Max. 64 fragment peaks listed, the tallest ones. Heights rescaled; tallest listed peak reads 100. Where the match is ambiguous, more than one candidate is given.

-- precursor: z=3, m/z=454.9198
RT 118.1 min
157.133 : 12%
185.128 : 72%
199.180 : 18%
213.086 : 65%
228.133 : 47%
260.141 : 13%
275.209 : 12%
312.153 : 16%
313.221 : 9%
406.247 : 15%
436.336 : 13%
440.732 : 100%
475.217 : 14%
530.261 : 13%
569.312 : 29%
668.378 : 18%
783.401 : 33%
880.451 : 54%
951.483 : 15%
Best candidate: GGLLAAPDVYMKK (0.99)
Modified residues: none; Monoisotopic mass: 1361.7377 Da; Explained intensity: 91%; Backbone bonds with an ion: 8 of 12
Ions assigned: 275.209 (y(2)); 406.247 (y(3)); 569.312 (y(4)); 668.378 (y(5)); 783.401 (y(6)); 880.451 (y(7)); 440.732 (y(7)++); 951.483 (y(8)); 228.133 (b(3)); 157.133 (int. LA-CO); 185.128 (int. LA); 213.086 (int. PD); 260.141 (int. MK); 312.153 (int. PDV); 475.217 (int. PDVY)

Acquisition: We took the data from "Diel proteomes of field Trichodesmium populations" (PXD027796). Sample details: organism: Trichodesmium; material: colonies of mixed morphology; setting: open ocean surface, subtropical Atlantic; extract: SDS protein extract, tryptic digest. Peptides were produced with trypsin as the protease. The instrument used was Q Exactive HF.